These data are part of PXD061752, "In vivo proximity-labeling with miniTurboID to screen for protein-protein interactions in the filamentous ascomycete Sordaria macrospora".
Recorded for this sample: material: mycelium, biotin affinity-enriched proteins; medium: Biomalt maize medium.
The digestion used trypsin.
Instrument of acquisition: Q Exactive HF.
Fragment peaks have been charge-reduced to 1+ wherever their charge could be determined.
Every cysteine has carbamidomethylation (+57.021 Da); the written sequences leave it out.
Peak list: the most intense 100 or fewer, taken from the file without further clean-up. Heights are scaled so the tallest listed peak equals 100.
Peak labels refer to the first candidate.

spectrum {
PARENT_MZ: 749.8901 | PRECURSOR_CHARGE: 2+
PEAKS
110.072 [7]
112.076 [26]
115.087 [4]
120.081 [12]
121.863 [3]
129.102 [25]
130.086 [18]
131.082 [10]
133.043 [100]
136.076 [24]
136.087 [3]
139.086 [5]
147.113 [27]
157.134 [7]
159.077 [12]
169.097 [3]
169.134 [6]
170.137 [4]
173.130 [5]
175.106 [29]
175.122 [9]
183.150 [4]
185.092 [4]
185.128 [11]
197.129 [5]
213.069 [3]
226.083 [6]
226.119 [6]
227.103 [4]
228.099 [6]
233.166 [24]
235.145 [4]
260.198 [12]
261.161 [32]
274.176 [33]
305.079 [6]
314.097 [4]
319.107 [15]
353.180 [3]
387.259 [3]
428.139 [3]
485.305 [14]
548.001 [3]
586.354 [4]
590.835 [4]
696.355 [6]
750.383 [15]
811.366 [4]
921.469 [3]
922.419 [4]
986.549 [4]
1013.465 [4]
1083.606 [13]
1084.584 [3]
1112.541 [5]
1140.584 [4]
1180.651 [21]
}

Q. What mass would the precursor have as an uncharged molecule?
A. 1497.766 Da, which is the difference m/z − 1.00728 multiplied by 2.

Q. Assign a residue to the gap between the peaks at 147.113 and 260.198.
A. Gap: 113.085 | Match: leucine or isoleucine (L/I) | Residue mass: 113.084

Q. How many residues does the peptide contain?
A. Number of residues: 14.

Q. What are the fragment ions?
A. 133.04 (immonium C(cam)) | 147.11 (y1) | 129.10 (y1-H2O) | 1180.65 (y11) | 130.09 (y1-NH3) | 319.11 (b3) | 485.31 (y4) | 1083.61 (y10) | 159.08 (b2) | 260.20 (y2) | 131.08 (a2) | 590.84 (y11(2+)) | 986.55 (y9) | 586.35 (y5) | 353.18 (PPGT internal)

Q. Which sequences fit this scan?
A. SACPPGTLETPQIK
Estimated probability: 90%
Also possible: none in contention

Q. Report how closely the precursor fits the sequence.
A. The deviation from the calculated m/z of 749.8821 is +10.6 ppm.

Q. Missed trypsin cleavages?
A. None present.

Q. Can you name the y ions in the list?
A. y1, y2, y4, y5, y9, y10 and y11.